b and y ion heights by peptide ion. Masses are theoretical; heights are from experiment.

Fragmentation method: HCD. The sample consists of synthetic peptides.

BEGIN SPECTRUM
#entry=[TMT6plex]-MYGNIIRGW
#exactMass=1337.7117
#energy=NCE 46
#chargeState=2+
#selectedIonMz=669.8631
m/z (Th)	abundance	assignment
205.097	7	y1
262.119	6	y2
361.211	27	b1
418.220	8	y3
524.274	18	b2
531.304	3	y4
581.295	33	b3
644.388	3	y5
695.338	100	b4
808.422	14	b5
815.452	6	y7
921.507	4	b6
978.516	7	y8
END SPECTRUM

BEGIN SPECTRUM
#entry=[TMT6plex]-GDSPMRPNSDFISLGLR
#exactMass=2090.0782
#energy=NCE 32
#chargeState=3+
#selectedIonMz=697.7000
m/z (Th)	abundance	assignment
175.119	59	y1
287.192	5	b1
288.203	5	y2
345.224	5	y3
402.219	84	b2
437.226	45	b6^2
458.309	5	y4
489.251	34	b3
542.774	4	b8^2
545.341	17	y5
586.303	3	b4
609.828	12	y11^2
643.803	94	b10^2
658.425	14	y6
717.344	42	b5
773.880	17	b12^2
801.925	12	y14^2
805.493	61	y7
817.396	29	b13^2
845.441	100	y15^2
873.445	4	b6
873.938	14	b14^2
902.448	52	b15^2
902.954	62	y16^2
920.520	11	y8
958.991	25	b16^2
1007.552	11	y9
1121.595	7	y10
1218.648	43	y11
END SPECTRUM

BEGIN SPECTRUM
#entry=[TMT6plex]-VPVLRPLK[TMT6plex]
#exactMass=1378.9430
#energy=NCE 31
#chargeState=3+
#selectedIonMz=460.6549
m/z (Th)	abundance	assignment
293.710	20	y3^2
329.239	47	b1
371.760	2	y4^2
376.276	21	y1
397.776	62	b5^2
426.291	1	b2
428.303	2	y5^2
446.303	5	b6^2
489.360	10	y2
502.845	6	b7^2
525.360	32	b3
526.363	100	y7^2
586.413	70	y3
638.444	10	b4
1051.719	2	y7
END SPECTRUM

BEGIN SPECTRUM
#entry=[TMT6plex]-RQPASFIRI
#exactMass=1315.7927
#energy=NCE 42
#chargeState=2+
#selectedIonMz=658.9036
m/z (Th)	abundance	assignment
132.102	11	y1
288.203	34	y2
341.714	11	b4^2
385.230	31	b5^2
386.271	100	b1
458.764	66	b6^2
514.330	26	b2
515.306	43	b7^2
593.356	31	b8^2
769.452	20	b5
803.477	54	y7
916.520	37	b6
931.536	29	y8
END SPECTRUM

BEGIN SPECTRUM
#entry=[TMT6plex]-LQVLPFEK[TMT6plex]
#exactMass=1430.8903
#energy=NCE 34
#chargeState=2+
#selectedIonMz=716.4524
m/z (Th)	abundance	assignment
343.254	34	b1
375.223	2	y4^2
376.276	23	y1
471.313	39	b2
505.318	8	y2
570.381	49	b3
652.387	5	y3
683.465	71	b4
749.440	100	y4
780.518	1	b5
862.524	22	y5
927.586	2	b6
961.592	9	y6
1056.629	4	b7
1089.651	10	y7
END SPECTRUM

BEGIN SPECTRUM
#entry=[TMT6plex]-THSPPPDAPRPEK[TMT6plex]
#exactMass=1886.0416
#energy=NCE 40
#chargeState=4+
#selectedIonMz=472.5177
m/z (Th)	abundance	assignment
234.642	32	b2^2
278.158	22	b3^2
301.689	3	y3^2
326.684	14	b4^2
331.218	32	b1
376.276	13	y1
379.740	2	y4^2
380.219	7	y8^3
412.570	11	y9^3
428.266	9	y5^2
463.785	100	y6^2
468.277	39	b2
505.318	3	y2
521.298	19	y7^2
555.309	28	b3
569.825	97	y8^2
602.371	33	y3
618.351	72	y9^2
666.877	7	y10^2
855.525	3	y5
926.562	4	y6
1138.642	7	y8
END SPECTRUM

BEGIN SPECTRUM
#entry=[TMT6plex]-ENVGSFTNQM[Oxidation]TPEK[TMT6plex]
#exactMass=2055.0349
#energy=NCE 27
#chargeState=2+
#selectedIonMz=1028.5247
m/z (Th)	abundance	assignment
359.213	23	b1
376.276	44	y1
473.256	19	b2
572.324	39	b3
602.371	100	y3
629.346	17	b4
703.419	26	y4
716.378	17	b5
792.400	2	y12^2
849.422	3	y13^2
850.454	10	y5
863.446	18	b6
964.494	15	b7
978.513	10	y6
1078.537	11	b8
1092.556	7	y7
1193.603	9	y8
1206.595	9	b9
1340.672	4	y9
1353.631	6	b10
1427.704	2	y10
1454.678	11	b11
1484.725	9	y11
1583.794	2	y12
1680.774	3	b13
1697.837	2	y13
END SPECTRUM

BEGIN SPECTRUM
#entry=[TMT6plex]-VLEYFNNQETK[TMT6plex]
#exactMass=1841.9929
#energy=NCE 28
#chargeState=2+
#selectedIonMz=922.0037
m/z (Th)	abundance	assignment
329.239	100	b1
376.276	48	y1
442.323	56	b2
477.323	60	y2
571.365	89	b3
606.366	28	y3
734.429	72	b4
757.888	10	y10^2
848.468	24	y5
881.497	38	b5
962.510	45	y6
995.540	21	b6
1109.579	55	y7
1237.641	11	b8
1272.642	55	y8
1366.684	24	b9
1401.685	36	y9
1467.732	12	b10
1514.769	50	y10
END SPECTRUM

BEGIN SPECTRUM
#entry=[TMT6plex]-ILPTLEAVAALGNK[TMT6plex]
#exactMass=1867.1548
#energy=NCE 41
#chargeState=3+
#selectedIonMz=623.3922
m/z (Th)	abundance	assignment
343.254	13	b1
376.276	24	y1
456.338	34	b2
490.319	23	y2
547.340	100	y3
553.391	2	b3
654.439	61	b4
660.424	33	y4
731.461	20	y5
767.523	54	b5
802.498	15	y6
896.565	37	b6
901.567	2	y7
967.603	50	b7
1066.671	3	b8
1137.708	2	b9
END SPECTRUM

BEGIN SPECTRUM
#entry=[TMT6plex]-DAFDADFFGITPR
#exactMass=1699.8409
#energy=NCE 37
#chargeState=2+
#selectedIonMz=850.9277
m/z (Th)	abundance	assignment
175.119	21	y1
272.172	46	y2
345.197	93	b1
373.219	15	y3
416.234	47	b2
419.235	4	y7^2
486.303	3	y4
543.325	12	y5
563.303	24	b3
678.330	90	b4
690.393	9	y6
749.367	13	b5
837.462	100	y7
864.394	94	b6
952.489	6	y8
1011.462	28	b7
1023.526	49	y9
1138.553	11	y10
1158.531	10	b8
1215.552	26	b9
1285.621	9	y11
1328.636	5	b10
1356.658	19	y12
1429.684	1	b11
END SPECTRUM

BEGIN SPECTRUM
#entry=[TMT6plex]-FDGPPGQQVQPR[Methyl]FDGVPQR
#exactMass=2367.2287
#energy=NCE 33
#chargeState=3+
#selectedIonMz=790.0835
m/z (Th)	abundance	assignment
175.119	30	y1
377.239	16	b1
400.230	13	y3
409.711	8	y7^2
492.266	75	b2
543.296	5	y9^2
549.287	31	b3
556.320	56	y5
607.325	6	y10^2
646.340	10	b4
775.917	4	b12^2
800.414	7	b6
818.416	9	y7
861.955	6	y15^2
906.965	46	b14^2
910.482	18	y16^2
928.473	14	b7
935.476	5	b15^2
938.992	100	y17^2
985.010	25	b16^2
996.506	14	y18^2
1056.531	10	b8
1097.566	10	b18^2
1155.600	6	b9
1283.658	7	b10
END SPECTRUM